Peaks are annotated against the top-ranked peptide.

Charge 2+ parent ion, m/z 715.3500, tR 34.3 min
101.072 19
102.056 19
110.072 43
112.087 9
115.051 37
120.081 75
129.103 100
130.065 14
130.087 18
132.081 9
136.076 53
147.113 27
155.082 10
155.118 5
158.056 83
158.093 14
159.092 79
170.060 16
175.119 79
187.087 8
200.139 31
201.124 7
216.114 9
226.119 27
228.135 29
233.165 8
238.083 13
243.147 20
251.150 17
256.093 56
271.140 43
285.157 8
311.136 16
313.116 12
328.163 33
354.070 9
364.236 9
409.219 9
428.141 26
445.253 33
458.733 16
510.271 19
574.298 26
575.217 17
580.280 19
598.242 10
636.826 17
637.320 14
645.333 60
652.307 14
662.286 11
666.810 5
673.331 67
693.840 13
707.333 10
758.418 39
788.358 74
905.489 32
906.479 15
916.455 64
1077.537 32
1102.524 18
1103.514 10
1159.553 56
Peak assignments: 112.087 is Imm-R-NH3, 136.076 is Imm-Y, 158.056 is b1, 158.093 is y1-NH3, 159.092 is Imm-W, 175.119 is y1, 243.147 is a2, 271.140 is b2, 311.136 is b3-NH3, 328.163 is b3, 409.219 is y3, 458.733 is y7^2, 510.271 is y4, 580.280 is y9^2, 636.826 is y10^2, 673.331 is y5, 788.358 is y6, 916.455 is y7, 1102.524 is y8, 1159.553 is y9
Leading candidate: [Carbamyl]-NIGWKDYTAYR, probability 0.99
Molecular formula: C65H92N18O19 | Calculated mass: 1428.6786 Da | Precursor mass error: +4.8 ppm | Bonds covered: 9 of 10 | Protein: Thrombospondin-2 (THBS2, P35442) | Location: 1101-1111 | Organism: Homo sapiens | Order taken from the database: A9-Y10

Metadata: The biological material was derived from Homo sapiens. Cleavage enzyme: trypsin. Fragmentation: HCD.